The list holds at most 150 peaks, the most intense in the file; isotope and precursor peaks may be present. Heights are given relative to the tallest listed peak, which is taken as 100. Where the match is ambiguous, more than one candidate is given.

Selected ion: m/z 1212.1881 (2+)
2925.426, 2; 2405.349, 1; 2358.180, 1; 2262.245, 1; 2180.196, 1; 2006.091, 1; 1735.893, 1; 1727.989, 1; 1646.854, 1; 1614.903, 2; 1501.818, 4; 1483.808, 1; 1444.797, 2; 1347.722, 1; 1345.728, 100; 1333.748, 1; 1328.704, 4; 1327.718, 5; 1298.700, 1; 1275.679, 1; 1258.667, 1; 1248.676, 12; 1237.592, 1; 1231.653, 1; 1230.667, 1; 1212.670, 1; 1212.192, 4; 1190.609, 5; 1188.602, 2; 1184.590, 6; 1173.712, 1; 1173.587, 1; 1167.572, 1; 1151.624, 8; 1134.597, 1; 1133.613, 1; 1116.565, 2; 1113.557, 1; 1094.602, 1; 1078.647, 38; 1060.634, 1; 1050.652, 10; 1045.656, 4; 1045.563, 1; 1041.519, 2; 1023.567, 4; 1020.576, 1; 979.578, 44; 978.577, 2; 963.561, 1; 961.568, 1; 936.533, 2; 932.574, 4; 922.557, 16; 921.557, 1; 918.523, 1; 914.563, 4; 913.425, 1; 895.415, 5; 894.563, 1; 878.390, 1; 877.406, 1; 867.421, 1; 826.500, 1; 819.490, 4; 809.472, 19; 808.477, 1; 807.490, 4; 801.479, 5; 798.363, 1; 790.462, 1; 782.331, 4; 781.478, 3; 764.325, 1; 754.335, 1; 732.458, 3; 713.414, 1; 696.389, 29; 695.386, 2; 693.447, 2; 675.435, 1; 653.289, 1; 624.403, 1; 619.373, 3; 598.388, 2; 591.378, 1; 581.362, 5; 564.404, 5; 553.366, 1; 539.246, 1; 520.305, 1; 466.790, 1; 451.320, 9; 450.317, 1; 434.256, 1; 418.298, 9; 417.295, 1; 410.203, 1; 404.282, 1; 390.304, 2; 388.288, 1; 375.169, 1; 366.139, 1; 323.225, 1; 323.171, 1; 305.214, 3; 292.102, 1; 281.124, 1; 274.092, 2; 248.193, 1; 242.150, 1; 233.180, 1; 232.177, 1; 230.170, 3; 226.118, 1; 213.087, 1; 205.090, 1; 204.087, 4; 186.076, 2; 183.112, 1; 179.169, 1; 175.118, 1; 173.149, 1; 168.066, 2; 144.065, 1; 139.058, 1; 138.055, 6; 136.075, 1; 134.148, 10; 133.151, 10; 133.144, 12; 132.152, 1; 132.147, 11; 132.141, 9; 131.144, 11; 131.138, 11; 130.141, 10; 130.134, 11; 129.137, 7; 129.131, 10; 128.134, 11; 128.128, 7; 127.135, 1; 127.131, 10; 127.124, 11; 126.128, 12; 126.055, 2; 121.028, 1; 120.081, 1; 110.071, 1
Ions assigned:
y10: 1345.728
b6: 979.578
b7: 1078.647
b3: 696.389
b4: 809.472
b5: 922.557
y9: 1248.676
tag reporter: 133.144
tag reporter: 126.128
tag reporter: 131.138
tag reporter: 127.124
tag reporter: 128.134
tag reporter: 130.134
tag reporter: 132.147
tag reporter: 131.144
a7: 1050.652
tag reporter: 127.131
tag reporter: 133.151
tag reporter: 130.141
tag reporter: 129.131
tag reporter: 134.148
y1: 451.320
b1: 418.298
tag reporter: 132.141
y8: 1151.624
tag reporter: 128.128
tag reporter: 129.137
y10-H2O: 1327.718
b2: 581.362
y2: 564.404
y12: 1501.818
y6: 1023.567
precursor 2+: 1212.192
y4: 807.490
y10-NH3: 1328.704
a4: 781.478
whole tag: 305.214
a1: 390.304
y13: 1614.903
y5: 936.533
y3: 693.447
y11: 1444.797
a5: 894.563
y7: 1094.602
int(PPGASE): 539.246
y14: 1727.989
int(PPGA): 323.171
y9-H2O: 1230.667
y9-NH3: 1231.653
b7-H2O: 1060.634
a2: 553.366
y3-H2O: 675.435
y8-H2O: 1133.613
y4-NH3: 790.462
y8-NH3: 1134.597
int(PGA): 226.118
tag reporter: 132.152
b6-H2O: 961.568
immonium Y: 136.075
int(PPGAS): 410.203
y5-H2O: 918.523
y12-H2O: 1483.808
tag reporter: 127.135
y16: 2006.091
First choice: (+304.21)-LYDILGVPPGASENELK(+304.21) (99%)
PTMs: a TMTpro tag on the N-terminus and a TMTpro tag on K17; Formula: C98[13C]14H181N21[15N]4O33; Mass error: +0.5 ppm; Explained intensity: 81%; Bonds covered: 16 of 16; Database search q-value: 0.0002; Protein match: DnaJ homolog subfamily A member 2 (Dnaja2, O35824); Residues: 9-25; Protein's organism: Rattus norvegicus; Precursor neutral mass: 2422.362 Da

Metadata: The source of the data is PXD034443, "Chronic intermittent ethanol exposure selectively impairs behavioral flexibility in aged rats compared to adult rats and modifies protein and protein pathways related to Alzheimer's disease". Organism: Rattus norvegicus. Sample details: material: hippocampus; time: young adult (8 weeks old at start); tmt mix: ethanol gavage and water gavage rats; fraction: 8. Protease: trypsin. Instrument | Q Exactive HF.